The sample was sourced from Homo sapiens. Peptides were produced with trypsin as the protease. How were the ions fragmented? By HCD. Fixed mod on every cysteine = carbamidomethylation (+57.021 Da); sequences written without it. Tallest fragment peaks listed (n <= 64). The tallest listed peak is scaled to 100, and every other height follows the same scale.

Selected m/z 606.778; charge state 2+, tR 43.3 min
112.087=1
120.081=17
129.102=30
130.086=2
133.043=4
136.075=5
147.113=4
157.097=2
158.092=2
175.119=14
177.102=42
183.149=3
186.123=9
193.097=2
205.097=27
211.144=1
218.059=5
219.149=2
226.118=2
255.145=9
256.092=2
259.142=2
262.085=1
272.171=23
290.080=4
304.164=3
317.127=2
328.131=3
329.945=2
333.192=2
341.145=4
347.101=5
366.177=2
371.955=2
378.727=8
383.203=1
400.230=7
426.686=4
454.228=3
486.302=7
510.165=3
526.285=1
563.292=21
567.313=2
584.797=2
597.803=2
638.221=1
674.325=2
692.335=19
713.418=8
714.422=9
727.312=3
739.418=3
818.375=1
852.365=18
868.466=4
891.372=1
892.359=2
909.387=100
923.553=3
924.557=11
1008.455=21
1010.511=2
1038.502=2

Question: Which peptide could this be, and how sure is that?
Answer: GFVGCEYQPR (99%)

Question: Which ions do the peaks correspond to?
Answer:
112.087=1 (imm. R-NH3)
120.081=17 (imm. F)
129.102=30 (int(VG-CO))
130.086=2 (none)
133.043=4 (imm. C(cam))
136.075=5 (imm. Y)
147.113=4 (none)
157.097=2 (int(VG))
158.092=2 (y1-NH3+)
175.119=14 (y1+)
177.102=42 (a2+)
183.149=3 (none)
186.123=9 (none)
193.097=2 (none)
205.097=27 (b2+)
211.144=1 (none)
218.059=5 (int(GC))
219.149=2 (none)
226.118=2 (int(QP))
255.145=9 (y2-NH3+)
256.092=2 (none)
259.142=2 (none)
262.085=1 (int(CE-CO))
272.171=23 (y2+)
290.080=4 (int(CE))
304.164=3 (b3+)
317.127=2 (int(VGC))
328.131=3 (none)
329.945=2 (none)
333.192=2 (none)
341.145=4 (none)
347.101=5 (int(GCE))
366.177=2 (none)
371.955=2 (none)
378.727=8 (none)
383.203=1 (y3-NH3+)
400.230=7 (y3+)
426.686=4 (y6++)
454.228=3 (none)
486.302=7 (none)
510.165=3 (int(GCEY))
526.285=1 (none)
563.292=21 (y4+)
567.313=2 (none)
584.797=2 (none)
597.803=2 (none)
638.221=1 (none)
674.325=2 (y5-H2O+)
692.335=19 (y5+)
713.418=8 (none)
714.422=9 (none)
727.312=3 (none)
739.418=3 (none)
818.375=1 (none)
852.365=18 (y6+)
868.466=4 (none)
891.372=1 (y7-H2O+)
892.359=2 (y7-NH3+)
909.387=100 (y7+)
923.553=3 (none)
924.557=11 (none)
1008.455=21 (y8+)
1010.511=2 (none)
1038.502=2 (none)

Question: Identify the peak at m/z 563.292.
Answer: The identity of the m/z 563.292 peak is y4+: the last 4 residues (YQPR), charge 1+.

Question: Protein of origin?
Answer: Putative hydroxypyruvate isomerase (HYI, Q5T013), residues 244 to 253.

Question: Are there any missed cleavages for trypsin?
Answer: The peptide contains none.